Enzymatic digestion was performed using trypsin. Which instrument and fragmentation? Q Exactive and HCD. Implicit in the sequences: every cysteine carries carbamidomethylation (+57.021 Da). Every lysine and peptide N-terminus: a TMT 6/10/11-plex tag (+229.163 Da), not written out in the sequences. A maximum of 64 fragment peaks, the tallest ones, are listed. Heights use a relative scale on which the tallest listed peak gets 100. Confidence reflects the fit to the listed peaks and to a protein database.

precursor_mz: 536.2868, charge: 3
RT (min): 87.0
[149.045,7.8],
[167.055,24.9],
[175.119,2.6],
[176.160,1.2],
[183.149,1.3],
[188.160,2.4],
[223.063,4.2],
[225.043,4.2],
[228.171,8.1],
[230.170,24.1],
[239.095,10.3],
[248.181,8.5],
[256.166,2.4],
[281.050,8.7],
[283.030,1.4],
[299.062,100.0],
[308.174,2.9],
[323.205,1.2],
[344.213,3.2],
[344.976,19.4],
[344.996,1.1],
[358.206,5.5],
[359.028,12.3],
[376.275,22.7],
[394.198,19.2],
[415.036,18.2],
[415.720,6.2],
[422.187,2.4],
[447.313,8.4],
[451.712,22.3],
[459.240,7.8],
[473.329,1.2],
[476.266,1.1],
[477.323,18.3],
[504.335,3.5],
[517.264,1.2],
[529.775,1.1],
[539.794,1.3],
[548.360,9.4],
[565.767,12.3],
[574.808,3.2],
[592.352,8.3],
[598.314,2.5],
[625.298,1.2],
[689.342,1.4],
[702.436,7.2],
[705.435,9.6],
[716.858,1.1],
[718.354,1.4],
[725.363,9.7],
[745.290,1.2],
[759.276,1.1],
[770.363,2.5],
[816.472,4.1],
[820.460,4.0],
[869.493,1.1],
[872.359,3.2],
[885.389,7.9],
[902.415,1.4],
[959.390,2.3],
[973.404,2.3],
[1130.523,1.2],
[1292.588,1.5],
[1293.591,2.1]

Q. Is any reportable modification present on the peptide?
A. Yes, this peptide has deamidation on N5.

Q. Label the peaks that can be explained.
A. 376.275 y1 +K | 477.323 y2 +T | 592.352 y3 +D | 705.435 y4 +L | 820.460 y5 +D | 574.808 y8^2 +RGN(deam) | 344.213 b1 +N | 459.240 b2 +D | 308.174 b3^2 +R | 394.198 b5^2 +GN(deam) | 902.415 b6 +D | 451.712 b6^2 | 1130.523 b8 +LD | 565.767 b8^2 | 598.314 b3-NH3 | 770.363 b5-NH3 | 885.389 b6-NH3 | 230.170 cleaved tag

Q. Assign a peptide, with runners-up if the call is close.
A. NDRGN(deam)DLDTK [98%]

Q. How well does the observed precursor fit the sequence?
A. From the calculated m/z, 536.2861, an error of +1.3 ppm follows.